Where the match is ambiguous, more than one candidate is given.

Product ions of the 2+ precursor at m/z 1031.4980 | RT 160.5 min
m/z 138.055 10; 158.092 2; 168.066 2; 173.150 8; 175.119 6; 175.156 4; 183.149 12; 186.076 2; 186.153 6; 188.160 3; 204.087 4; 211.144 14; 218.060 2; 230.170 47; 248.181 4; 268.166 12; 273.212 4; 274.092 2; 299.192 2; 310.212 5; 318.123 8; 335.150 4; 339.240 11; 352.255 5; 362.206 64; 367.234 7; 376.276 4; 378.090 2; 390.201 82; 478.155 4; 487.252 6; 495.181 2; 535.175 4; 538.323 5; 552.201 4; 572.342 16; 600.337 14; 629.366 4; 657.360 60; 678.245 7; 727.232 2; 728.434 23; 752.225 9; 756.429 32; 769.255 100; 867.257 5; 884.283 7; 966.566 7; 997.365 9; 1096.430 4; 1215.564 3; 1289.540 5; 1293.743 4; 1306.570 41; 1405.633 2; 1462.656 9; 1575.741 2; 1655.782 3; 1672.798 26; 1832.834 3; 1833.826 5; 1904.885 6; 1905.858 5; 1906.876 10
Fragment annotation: y(1) (175.12), y(2) (335.15), y(3) (495.18), y(4) (552.20), y(6) (769.26), y(7) (884.28), y(8) (997.37), y(9) (1096.43), y(11) (1306.57), y(12) (1405.63), y(13) (1462.66), y(14) (1575.74), y(15) (1672.80), b(1) (390.20), b(2) (487.25), b(3) (600.34), b(4) (657.36), b(5) (756.43), b(7) (966.57), b(10) (1293.74), y(1)-NH3 (158.09), y(2)-NH3 (318.12), y(3)-NH3 (478.16), y(4)-NH3 (535.18), y(6)-NH3 (752.23), y(7)-NH3 (867.26), y(11)-NH3 (1289.54), y(15)-NH3 (1655.78), a(1) (362.21), a(3) (572.34), a(4) (629.37), a(5) (728.43), int(PL-CO) (183.15), int(PL) (211.14), int(GC[Carbamidomethyl]) (218.06), int(PLG) (268.17), int(VPL) (310.21), int(PLGV) (367.23), int(C[Carbamidomethyl]GC[Carbamidomethyl]) (378.09), int(PLVLD) (538.32), intact tag (230.17)
Candidate peptides: {"[TMT6plex]-C[Carbamidomethyl]PLGVPLVLDGC[Carbamidomethyl]GC[Carbamidomethyl]C[Carbamidomethyl]R": 0.99}
Error: -0.8 ppm; Matched intensity: 86%; Bonds covered: 13 of 15; Protein: CCN family member 5 (CCN5, O76076)

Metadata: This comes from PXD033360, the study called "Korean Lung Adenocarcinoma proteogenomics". The sample is from Homo sapiens. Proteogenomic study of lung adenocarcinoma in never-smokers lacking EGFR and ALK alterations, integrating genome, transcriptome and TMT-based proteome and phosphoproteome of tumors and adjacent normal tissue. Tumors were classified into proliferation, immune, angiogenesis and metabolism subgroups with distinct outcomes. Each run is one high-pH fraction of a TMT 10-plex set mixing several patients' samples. Sample conditions: material: lung tissue; clinical group: never-smoker lung adenocarcinoma without EGFR or ALK alteration; extract: tryptic peptides, high-pH reversed-phase fraction, global proteome; fraction: 10. Peptides were generated by digestion with trypsin. The instrument in this experiment was Q Exactive; ions were fragmented by HCD.